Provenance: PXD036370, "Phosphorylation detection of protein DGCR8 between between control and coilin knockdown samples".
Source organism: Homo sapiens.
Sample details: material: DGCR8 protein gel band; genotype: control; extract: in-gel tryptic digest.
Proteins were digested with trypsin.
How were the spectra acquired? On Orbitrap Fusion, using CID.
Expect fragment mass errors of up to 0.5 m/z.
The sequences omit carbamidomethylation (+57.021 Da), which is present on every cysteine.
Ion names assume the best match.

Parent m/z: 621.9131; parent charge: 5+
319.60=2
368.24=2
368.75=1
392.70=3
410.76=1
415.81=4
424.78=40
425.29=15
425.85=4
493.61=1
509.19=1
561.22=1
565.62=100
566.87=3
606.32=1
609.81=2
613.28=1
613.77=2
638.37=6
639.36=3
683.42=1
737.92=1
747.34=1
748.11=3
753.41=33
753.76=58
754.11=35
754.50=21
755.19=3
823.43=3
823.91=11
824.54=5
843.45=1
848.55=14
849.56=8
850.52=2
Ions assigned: -
Shortlist: none found
Neutral mass: 3104.529 Da